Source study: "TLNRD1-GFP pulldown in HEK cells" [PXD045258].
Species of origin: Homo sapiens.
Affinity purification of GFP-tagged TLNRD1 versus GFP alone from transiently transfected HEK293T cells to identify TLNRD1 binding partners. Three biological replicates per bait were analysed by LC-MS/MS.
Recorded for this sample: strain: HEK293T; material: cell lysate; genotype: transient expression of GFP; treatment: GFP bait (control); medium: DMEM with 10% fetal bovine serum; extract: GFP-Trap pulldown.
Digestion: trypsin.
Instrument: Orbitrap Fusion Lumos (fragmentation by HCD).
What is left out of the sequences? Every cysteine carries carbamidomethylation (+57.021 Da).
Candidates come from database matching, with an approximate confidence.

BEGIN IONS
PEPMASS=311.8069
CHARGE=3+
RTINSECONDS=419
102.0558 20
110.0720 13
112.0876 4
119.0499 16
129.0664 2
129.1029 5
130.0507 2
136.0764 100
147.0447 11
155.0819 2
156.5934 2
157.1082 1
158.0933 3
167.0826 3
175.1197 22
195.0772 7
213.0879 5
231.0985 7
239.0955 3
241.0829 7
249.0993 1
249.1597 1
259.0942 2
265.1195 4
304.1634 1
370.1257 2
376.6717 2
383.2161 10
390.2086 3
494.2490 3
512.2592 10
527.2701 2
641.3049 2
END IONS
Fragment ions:
ion	m/z
y_1	175.1197
y_2²⁺	156.5934
y_3	383.2161
y_4	512.2592
y_5	641.3049
y_1-H2O	157.1082
y_1-NH3	158.0933
y_4-H2O	494.2490
y_6-H2O²⁺	376.6717
a_2	265.1195
internal-EE-CO	231.0985
internal-EE-H2O	241.0829
internal-EE	259.0942
immonium E	102.0558
immonium H	110.0720
immonium R-NH3	112.0876
immonium Y	136.0764
Match: YEEEAHR (99%)
Mods: none; Theoretical neutral mass: 932.3988 Da; Mass error: +0.1 ppm; Cleavages seen: 5 of 6; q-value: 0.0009; Protein match: Keratin, type II cytoskeletal 78 (KRT78, Q8N1N4); Position in protein: 201-207; Residues whose order the peaks leave open: Y1-E2